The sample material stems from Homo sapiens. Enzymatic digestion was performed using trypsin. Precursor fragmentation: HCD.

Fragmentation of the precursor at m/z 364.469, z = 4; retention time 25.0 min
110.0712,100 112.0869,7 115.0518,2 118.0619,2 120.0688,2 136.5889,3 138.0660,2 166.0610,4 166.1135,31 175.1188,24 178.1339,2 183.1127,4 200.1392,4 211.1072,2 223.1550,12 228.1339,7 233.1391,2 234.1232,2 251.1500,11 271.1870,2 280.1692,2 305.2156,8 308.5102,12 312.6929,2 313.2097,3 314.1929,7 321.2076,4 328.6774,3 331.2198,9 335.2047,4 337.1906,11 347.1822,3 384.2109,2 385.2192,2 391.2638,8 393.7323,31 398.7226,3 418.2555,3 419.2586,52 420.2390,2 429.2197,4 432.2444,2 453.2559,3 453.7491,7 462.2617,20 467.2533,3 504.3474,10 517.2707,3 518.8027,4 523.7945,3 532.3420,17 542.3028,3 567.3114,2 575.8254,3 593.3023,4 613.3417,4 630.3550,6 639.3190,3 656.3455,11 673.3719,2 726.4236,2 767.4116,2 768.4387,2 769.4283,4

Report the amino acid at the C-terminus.
Arginine, R.

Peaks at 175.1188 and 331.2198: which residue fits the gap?
Gap: 156.1010 | Match: arginine (R) | Residue mass: 156.1011

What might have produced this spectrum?
[+304.2071]-NIHLNLDRR
Reliability: 99%

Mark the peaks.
[(175.1188, "y1"), (331.2198, "y2"), (166.1135, "y2^2+"), (280.1692, "y4^2+"), (673.3719, "y5"), (337.1906, "y5^2+"), (393.7323, "y6^2+"), (462.2617, "y7^2+"), (308.5102, "y7^3+"), (518.8027, "y8^2+"), (419.2586, "b1"), (532.3420, "b2"), (335.2047, "b3^2+"), (313.2097, "y2-H2O"), (314.1929, "y2-NH3"), (429.2197, "y3-NH3"), (542.3028, "y4-NH3"), (656.3455, "y5-NH3"), (328.6774, "y5-NH3^2+"), (769.4283, "y6-NH3"), (385.2192, "y6-NH3^2+"), (453.2559, "y7-H2O^2+"), (453.7491, "y7-NH3^2+"), (391.2638, "a1"), (504.3474, "a2"), (200.1392, "LN-CO internal"), (223.1550, "IH-CO internal"), (228.1339, "LN internal"), (251.1500, "IH internal"), (110.0712, "immonium H"), (112.0869, "immonium R-NH3"), (305.2156, "tag ion")]

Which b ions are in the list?
b1, b2 and b3.

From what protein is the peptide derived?
RNA-binding protein 8A (RBM8A, Q9Y5S9), residues 101 to 109.

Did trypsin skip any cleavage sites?
1 (after R8).

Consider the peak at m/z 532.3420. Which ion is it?
The signal at m/z 532.3420 corresponds to b2, namely the first 2 residues (NI), charge 1+.